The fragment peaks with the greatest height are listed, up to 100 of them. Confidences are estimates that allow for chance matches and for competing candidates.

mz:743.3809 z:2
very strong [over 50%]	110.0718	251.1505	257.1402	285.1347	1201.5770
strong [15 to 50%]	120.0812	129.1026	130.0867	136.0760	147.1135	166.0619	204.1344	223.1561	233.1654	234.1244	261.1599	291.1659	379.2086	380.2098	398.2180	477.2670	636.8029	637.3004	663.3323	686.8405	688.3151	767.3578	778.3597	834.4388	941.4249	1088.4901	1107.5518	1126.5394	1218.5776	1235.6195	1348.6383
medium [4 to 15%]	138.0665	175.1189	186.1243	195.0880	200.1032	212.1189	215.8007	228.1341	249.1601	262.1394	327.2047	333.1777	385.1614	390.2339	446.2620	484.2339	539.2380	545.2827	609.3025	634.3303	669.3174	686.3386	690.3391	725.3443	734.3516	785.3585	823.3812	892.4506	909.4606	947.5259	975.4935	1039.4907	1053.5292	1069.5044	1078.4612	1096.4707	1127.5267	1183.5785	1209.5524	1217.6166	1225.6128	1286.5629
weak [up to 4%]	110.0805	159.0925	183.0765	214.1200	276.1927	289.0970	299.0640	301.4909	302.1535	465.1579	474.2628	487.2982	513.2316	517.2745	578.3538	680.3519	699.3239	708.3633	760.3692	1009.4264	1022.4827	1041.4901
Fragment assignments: 147.11 [y1 +K], 262.14 [y2 +D], 333.18 [y3 +A], 446.26 [y4 +L], 634.33 [y6 +GM], 834.44 [y8 +SI], 947.53 [y9 +I], 474.26 [y9++], 1107.55 [y10 +C(cam)], 1235.62 [y11 +Q], 686.84 [y12++ +H], 251.15 [b2 +IH], 379.21 [b3 +Q], 539.24 [b4 +C(cam)], 909.46 [b8], 129.10 [y1-H2O], 130.09 [y1-NH3], 545.28 [y10-H2O++], 1217.62 [y11-H2O], 1218.58 [y11-NH3], 609.30 [y11-H2O++], 1022.48 [b9-H2O], 223.16 [a2], 302.15 [internal-IGM], 110.07 [imm(H)]
Plausible peptides:
1. IHQC(cam)ISIGMLADK (prob. 99%)
Formula: C63H108N18O19S2
Matched intensity: 33%
Order taken from the database: S6-I7
Further peaks fit a co-eluting peptide: HFLFYDGESVSGK, charge 2, m/z 743.36; its peaks: 204.13 [y2], 285.13 [b2], 291.17 [y3], 390.23 [y4], 398.22 [b3], 477.27 [y5], 663.33 [y7], 778.36 [y8], 823.38 [b6], 941.42 [y9], 1088.49 [y10], 1096.47 [b9], 1201.58 [y11], 1348.64 [y12]

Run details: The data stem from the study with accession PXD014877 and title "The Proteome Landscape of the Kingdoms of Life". Peptides were generated by digestion with trypsin. The spectra come from Q Exactive, and fragmentation was by HCD.